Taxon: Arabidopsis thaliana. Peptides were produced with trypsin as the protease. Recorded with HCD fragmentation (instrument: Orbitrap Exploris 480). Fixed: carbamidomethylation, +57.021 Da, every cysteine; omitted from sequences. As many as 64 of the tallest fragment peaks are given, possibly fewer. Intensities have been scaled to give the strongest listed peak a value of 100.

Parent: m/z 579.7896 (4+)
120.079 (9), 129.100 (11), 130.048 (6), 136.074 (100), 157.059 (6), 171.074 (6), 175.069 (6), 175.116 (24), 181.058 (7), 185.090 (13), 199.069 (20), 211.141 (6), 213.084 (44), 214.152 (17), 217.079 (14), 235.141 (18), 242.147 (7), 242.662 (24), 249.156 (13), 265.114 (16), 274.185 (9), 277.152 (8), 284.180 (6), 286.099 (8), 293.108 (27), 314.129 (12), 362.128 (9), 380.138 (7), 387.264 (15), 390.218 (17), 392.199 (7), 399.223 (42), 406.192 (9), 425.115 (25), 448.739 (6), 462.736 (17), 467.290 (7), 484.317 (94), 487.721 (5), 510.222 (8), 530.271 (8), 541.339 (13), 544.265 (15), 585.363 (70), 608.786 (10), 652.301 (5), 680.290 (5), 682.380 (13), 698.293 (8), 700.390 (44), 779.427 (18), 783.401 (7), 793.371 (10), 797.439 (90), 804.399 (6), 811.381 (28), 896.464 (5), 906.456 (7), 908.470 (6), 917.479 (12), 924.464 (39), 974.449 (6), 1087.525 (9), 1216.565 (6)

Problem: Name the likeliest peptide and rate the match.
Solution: DKEHSTIIYESSEPDTPLVR, probability 0.99

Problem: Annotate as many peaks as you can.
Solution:
mz,ion
136.07,immonium Y
157.06,internal SS-H2O
175.07,internal SS
175.12,y1
185.09,internal PD-CO
199.07,internal ES-H2O
211.14,internal PL
213.08,internal PD
217.08,internal ES
242.66,y4²⁺
249.16,internal IY-CO
265.11,internal YE-CO
274.19,y2
277.15,internal IY
284.18,y5-H2O²⁺
293.11,internal YE
314.13,internal SEP
362.13,internal YES-H2O
380.14,internal YES
387.26,y3
390.22,y7-H2O²⁺
399.22,y7²⁺
406.19,b10³⁺
462.74,b8²⁺
467.29,y4-NH3
484.32,y4
510.22,b4
544.27,b9²⁺
585.36,y5
608.79,b10²⁺
652.30,b11²⁺
680.29,b6-H2O
682.38,y6-H2O
698.29,b6
700.39,y6
779.43,y7-H2O
793.37,b7-H2O
797.44,y7
811.38,b7
896.46,a8
906.46,b8-H2O
908.47,y8-H2O
924.46,b8
1087.53,b9
1216.57,b10

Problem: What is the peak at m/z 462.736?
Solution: The peak at m/z 462.736 is b8²⁺: the first 8 residues (DKEHSTII), charge 2+.

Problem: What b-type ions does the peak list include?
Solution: b4, b6, b7, b8, b9, b10 and b11.